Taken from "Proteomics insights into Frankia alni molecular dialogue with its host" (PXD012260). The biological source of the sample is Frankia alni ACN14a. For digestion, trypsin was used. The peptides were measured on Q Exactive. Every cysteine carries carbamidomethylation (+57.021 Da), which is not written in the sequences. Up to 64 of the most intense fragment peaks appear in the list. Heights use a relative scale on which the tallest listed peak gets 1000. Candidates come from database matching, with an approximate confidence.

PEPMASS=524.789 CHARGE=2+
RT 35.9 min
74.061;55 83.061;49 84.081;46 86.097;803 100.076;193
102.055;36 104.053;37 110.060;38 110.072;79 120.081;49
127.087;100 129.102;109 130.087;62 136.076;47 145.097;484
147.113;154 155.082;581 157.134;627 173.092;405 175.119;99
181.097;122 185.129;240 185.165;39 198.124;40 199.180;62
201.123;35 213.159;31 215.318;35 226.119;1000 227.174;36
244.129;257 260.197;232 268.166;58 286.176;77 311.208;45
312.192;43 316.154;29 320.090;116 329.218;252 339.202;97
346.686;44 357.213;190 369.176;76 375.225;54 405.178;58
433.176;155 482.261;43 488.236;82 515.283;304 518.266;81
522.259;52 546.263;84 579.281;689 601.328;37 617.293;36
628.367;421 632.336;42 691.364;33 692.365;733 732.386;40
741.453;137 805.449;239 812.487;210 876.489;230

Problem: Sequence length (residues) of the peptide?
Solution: 10 residues.

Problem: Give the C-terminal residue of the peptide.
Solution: Lysine, K.

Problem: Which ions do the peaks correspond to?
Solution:
- y1, 147.113
- y2, 260.197
- y3, 375.225
- y4, 522.259
- y5, 579.281
- y6, 692.365
- y6++, 346.686
- y7, 805.449
- y8, 876.489
- b2, 173.092
- b3, 244.129
- b4, 357.213
- y1-H2O, 129.102
- y1-NH3, 130.087
- y5-CH4SO, 515.283
- y6-CH4SO, 628.367
- y7-CH4SO, 741.453
- y8-CH4SO, 812.487
- b2-H2O, 155.082
- b3-H2O, 226.119
- b4-H2O, 339.202
- a2, 145.097
- a4, 329.218
- internal AI-CO, 157.134
- internal AI, 185.129
- internal IL-CO, 199.180
- internal IL, 227.174
- internal TAI-H2O, 268.166
- internal TAI, 286.176
- internal GM(ox)D, 320.090
- internal LGM(ox)D, 433.176
- immonium T, 74.061
- immonium K-NH3, 84.081
- immonium L/I, 86.097
- immonium M, 104.053

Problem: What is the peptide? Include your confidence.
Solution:
1) ATAILGM(ox)DIK, confident

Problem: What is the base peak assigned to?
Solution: The peak at m/z 226.119 comes from b3-H2O, that is, the first 3 residues (ATA), charge 1+ after loss of water.

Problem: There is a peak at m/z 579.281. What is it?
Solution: m/z 579.281 is y5: the last 5 residues (GMDIK), charge 1+.

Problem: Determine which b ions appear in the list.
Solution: b2, b3 and b4.